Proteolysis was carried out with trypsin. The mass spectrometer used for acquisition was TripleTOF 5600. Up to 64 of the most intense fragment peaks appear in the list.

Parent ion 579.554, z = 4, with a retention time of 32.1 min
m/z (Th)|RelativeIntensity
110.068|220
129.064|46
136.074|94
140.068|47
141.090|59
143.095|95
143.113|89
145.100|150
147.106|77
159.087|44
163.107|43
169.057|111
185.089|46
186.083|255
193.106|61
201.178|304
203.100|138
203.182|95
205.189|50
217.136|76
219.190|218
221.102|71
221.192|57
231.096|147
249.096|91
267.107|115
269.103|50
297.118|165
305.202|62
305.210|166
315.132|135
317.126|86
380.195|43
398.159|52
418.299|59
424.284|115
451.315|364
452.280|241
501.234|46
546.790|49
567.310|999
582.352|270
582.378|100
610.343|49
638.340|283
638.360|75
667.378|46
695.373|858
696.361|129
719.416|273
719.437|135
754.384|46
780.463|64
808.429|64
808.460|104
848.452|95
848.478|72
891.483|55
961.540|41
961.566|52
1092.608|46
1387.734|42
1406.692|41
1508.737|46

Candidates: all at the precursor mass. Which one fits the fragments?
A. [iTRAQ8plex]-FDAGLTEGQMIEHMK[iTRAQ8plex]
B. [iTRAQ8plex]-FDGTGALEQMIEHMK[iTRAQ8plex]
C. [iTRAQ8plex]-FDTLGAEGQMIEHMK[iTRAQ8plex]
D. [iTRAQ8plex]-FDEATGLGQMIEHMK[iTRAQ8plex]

Answer: A, [iTRAQ8plex]-FDAGLTEGQMIEHMK[iTRAQ8plex].

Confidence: 99%
Peaks accounted for:
- y1, 451.315
- y2, 582.352
- y3, 719.416
- y4, 848.452
- y5, 961.540
- y6++, 546.790
- y9, 1406.692
- y10++, 754.384
- b1, 452.280
- b2, 567.310
- b3, 638.340
- b4, 695.373
- b5, 808.460
- b6-H2O, 891.483
- a1, 424.284
- a3, 610.343
- int AG, 129.064
- int TE, 231.096
- int EH-H2O, 249.096
- int EH, 267.107
- int HM, 269.103
- int GQM, 317.126
- Imm-H, 110.068
- intact tag, 305.210